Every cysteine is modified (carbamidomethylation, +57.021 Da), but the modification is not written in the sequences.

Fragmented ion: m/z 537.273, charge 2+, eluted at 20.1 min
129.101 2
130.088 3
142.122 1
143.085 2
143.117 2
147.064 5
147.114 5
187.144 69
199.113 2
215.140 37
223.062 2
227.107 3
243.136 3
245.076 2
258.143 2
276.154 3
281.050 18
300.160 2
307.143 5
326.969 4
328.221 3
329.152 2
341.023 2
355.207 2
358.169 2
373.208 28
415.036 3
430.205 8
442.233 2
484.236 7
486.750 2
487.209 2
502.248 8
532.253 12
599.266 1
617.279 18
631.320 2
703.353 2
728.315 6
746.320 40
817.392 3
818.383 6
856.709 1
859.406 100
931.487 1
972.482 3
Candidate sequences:
- TLIEDEPEK	confident, 99%
Modifications: none | Chemical formula: C46H76N10O19 | Bonds covered: 8 of 8 | Measured neutral mass: 1072.531 Da
Explained peaks: y1 = 147.11 | y2 = 276.15 | y3 = 373.21 | y4 = 502.25 | y5 = 617.28 | y6 = 746.32 | y7 = 859.41 | y7(2+) = 430.21 | y8 = 972.48 | y8(2+) = 486.75 | b2 = 215.14 | b3 = 328.22 | y1-H2O = 129.10 | y1-NH3 = 130.09 | y2-H2O = 258.14 | y4-H2O = 484.24 | y5-H2O = 599.27 | y6-H2O = 728.32 | a2 = 187.14 | int. IE = 243.14 | int. ED = 245.08

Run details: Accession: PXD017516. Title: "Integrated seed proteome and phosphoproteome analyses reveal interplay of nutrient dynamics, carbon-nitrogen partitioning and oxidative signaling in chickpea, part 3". Source species: Cicer arietinum. Enzyme: trypsin. The experiment used TripleTOF 6600 as its mass spectrometer.